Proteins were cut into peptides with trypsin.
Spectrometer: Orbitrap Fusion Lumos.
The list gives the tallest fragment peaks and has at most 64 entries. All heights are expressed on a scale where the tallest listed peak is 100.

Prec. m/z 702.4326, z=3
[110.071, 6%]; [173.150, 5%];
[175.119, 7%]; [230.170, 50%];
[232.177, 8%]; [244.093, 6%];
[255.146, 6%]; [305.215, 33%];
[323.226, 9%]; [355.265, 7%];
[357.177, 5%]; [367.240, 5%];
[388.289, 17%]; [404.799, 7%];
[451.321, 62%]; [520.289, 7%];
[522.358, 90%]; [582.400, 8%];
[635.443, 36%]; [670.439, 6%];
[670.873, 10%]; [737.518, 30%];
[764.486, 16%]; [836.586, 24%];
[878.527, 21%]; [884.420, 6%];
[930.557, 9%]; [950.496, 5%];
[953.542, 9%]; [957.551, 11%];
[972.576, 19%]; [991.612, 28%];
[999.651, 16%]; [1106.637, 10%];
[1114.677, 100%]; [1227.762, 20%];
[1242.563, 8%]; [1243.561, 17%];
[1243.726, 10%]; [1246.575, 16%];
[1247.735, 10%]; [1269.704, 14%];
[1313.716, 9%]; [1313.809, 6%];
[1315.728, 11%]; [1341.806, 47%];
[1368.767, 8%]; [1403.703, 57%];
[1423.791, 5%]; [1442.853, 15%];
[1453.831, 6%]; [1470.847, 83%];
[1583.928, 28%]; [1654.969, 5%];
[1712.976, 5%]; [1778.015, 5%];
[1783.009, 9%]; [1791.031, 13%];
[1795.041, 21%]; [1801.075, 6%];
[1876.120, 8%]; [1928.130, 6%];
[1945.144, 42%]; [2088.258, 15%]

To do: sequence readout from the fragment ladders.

With m/z 702.4326 and charge 3+, the precursor has a neutral mass of 2104.276 Da.

The y-ion series, read from the C-terminus, with a start of 19.018 (water plus a proton):
y1 451.321: +432.303 = K(+304.21)
y2 522.358: +71.037 = A
y3 635.443: +113.085 = L/I
y4 764.486: +129.043 = E
y5 878.527: +114.041 = N
y6 991.612: +113.085 = L/I
y7 1106.637: +115.025 = D
y8 1269.704: +163.067 = Y
y9 1368.767: +99.063 = V
The whole peptide (MH+) lies 736.52 above the last y ion, matching K(+304.21) with the terminal +304.21

For the b series, read from the N-terminus and start from a proton (1.007):
b1 737.518: +736.511 = K(+304.21) with the terminal +304.21
b2 836.586: +99.068 = V
b3 999.651: +163.065 = Y
b4 1114.677: +115.026 = D
b5 1227.762: +113.085 = L/I
b6 1341.806: +114.044 = N
b7 1470.847: +129.041 = E
b8 1583.928: +113.081 = L/I
b9 1654.969: +71.041 = A
From the final b ion to the full peptide (MH+, water subtracted): 432.30 = K(+304.21)

The assignment is [+304.2071]-K[+304.2071]VYDLNEIAK[+304.2071], and calculation gives its mass as 2104.271 Da. The ladders do not distinguish L from I.

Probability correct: 99%
Ion assignments:
1114.68,b4
522.36,y2
1470.85,b7
451.32,y1
1341.81,b6
635.44,y3
305.22,tag ion
737.52,b1
991.61,y6
1583.93,b8
836.59,b2
878.53,y5
1227.76,b5
999.65,b3
764.49,y4
1442.85,a7
1269.70,y8
1106.64,y7
1368.77,y9
1313.81,a6
1453.83,b7-NH3
244.09,internal-NE
1654.97,b9
357.18,internal-LNE